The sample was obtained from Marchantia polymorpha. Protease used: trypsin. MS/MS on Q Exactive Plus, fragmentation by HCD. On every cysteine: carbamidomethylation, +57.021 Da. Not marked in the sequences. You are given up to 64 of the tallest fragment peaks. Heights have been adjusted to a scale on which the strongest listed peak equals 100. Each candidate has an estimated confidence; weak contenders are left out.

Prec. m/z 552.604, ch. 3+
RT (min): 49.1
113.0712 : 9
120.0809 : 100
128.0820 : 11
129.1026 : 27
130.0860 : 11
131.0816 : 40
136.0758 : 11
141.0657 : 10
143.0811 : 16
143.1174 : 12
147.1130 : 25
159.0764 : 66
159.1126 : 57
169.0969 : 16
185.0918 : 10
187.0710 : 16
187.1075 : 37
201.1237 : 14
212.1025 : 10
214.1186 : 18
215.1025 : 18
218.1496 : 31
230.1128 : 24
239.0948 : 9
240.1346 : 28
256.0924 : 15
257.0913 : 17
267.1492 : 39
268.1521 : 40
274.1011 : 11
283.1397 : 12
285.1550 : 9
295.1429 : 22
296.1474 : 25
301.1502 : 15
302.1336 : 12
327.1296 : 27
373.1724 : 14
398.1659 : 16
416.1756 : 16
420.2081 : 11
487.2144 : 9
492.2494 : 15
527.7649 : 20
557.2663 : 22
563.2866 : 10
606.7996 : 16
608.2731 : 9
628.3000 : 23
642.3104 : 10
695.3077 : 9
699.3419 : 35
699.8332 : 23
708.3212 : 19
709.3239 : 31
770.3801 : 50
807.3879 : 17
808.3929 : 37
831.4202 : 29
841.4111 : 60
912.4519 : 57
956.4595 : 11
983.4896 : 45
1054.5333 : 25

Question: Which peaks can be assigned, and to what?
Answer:
147.11	y1 +K
218.15	y2 +A
420.21	y4 +SD
557.27	y5 +H
628.30	y6 +A
699.34	y7 +A
770.38	y8 +A
841.41	y9 +A
912.45	y10 +A
983.49	y11 +A
492.25	y11++
1054.53	y12 +A
527.76	y12++
563.29	y13++ +A
606.80	y14++ +S
642.31	y15++ +A
699.83	y16++ +D
159.08	b2 +AS
373.17	b4 +VD
129.10	y1-H2O
130.09	y1-NH3
201.12	y2-NH3
141.07	b2-H2O
240.13	b3-H2O
131.08	a2
143.08	int. AA
159.11	int. SV-CO
169.10	int. SV-H2O
187.07	int. DA
187.11	int. SV
212.10	int. ASA-H2O
214.12	int. AAA
215.10	int. VD
230.11	int. ASA
256.09	int. DAS-H2O
274.10	int. DAS
285.16	int. AAAA
301.15	int. ASAA
302.13	int. SVD

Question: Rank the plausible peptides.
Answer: ASVDASAAAAAAAAHSDAK 99%

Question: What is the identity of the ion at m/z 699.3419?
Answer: m/z 699.3419, ion y7, the last 7 residues (AAHSDAK), charge 1+.